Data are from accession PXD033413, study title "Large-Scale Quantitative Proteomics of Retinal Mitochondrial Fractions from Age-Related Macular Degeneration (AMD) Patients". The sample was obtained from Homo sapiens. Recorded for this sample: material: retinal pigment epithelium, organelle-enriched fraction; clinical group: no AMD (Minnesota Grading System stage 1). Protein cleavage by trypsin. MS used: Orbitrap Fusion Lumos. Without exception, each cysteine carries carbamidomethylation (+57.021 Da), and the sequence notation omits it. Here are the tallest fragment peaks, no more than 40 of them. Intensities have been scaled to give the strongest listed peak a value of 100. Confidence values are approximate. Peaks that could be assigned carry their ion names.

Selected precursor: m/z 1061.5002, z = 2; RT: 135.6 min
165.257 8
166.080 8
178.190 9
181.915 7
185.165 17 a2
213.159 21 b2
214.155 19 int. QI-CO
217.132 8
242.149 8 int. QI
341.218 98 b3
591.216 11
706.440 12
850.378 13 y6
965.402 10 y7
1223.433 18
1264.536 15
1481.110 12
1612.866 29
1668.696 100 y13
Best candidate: IVQIPFCGEIDCEDWIK, probability 90%
Mods: only the fixed ones
Bonds covered: 5 of 16
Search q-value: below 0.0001
Protein's organism: Homo sapiens
Observed mass: 2120.986 Da
Order not shown by the fragments: I1-V2, P5-I10, C12-K17